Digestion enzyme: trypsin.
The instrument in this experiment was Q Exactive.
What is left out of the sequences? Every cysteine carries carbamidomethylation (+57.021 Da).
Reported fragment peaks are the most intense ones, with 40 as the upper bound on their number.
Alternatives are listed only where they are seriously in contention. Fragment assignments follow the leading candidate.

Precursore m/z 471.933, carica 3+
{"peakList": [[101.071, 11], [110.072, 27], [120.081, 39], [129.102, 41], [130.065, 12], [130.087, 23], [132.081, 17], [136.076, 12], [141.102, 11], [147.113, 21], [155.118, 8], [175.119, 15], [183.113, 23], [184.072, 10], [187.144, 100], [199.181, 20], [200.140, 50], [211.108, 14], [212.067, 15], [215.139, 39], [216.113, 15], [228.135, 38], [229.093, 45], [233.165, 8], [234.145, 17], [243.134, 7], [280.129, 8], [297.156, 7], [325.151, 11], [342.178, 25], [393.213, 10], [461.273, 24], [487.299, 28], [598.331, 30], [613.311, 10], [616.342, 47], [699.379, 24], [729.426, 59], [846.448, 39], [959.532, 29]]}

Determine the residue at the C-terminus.
K (lysine).

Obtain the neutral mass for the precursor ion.
Subtract 1.00728 from the m/z and multiply the result by 3: 1412.777 Da.

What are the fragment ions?
imm H 110.07 | imm F 120.08 | y_1-H2O 129.10 | y_1-NH3 130.09 | y_1 147.11 | a_2 200.14 | b_2-NH3 211.11 | b_2 228.14 | int. NN 229.09 | y_2 234.15 | b_3-NH3 325.15 | b_3 342.18 | y_5 461.27 | y_6 598.33 | y_7 699.38 | y_8 846.45 | y_9 959.53

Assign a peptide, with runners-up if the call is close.
INNIIFTHGGISK
Confidence: secure

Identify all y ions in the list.
y1, y2, y5, y6, y7, y8 and y9.

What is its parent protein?
Shewanella-like protein phosphatase 1, putative (PF3D7_1469200, Q8IKE5), residues 187 to 199.